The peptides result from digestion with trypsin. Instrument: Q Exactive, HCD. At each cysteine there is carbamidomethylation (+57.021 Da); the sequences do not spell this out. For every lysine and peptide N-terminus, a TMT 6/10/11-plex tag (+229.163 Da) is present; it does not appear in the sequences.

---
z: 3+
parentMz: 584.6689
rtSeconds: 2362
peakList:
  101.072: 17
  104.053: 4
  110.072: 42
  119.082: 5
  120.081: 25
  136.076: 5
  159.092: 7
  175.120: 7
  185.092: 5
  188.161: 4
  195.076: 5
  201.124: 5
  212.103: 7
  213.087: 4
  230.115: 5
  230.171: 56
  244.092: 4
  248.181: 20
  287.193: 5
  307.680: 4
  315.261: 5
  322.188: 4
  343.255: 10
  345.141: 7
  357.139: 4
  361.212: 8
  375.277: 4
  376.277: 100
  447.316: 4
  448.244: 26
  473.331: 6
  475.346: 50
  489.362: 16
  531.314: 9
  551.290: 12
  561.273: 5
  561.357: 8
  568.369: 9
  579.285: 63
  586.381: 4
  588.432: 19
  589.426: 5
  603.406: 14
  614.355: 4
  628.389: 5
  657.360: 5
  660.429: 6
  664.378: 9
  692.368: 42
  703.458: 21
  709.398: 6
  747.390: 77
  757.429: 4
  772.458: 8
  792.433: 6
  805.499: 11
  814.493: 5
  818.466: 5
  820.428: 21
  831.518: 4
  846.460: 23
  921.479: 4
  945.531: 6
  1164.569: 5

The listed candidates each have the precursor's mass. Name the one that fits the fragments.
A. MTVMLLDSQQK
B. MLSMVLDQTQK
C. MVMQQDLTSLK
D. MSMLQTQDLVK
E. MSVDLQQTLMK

D; MSMLQTQDLVK. Tally of matched b and y ions: 3 for A, 3 for B, 3 for C, 12 for D and 3 for E.

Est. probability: 99%
Peak annotations:
  101.07 Imm-Q
  104.05 Imm-M
  212.10 internal-QT-H2O
  230.12 internal-QT
  230.17 cleaved tag
  244.09 internal-QD
  345.14 internal-TQD
  361.21 b1
  376.28 y1
  448.24 b2
  475.35 y2
  551.29 a3
  561.27 b3-H2O
  579.29 b3
  588.43 y3
  664.38 a4
  692.37 b4
  703.46 y4
  792.43 a5
  814.49 y5-NH3
  820.43 b5
  831.52 y5
  921.48 b6
  1164.57 b8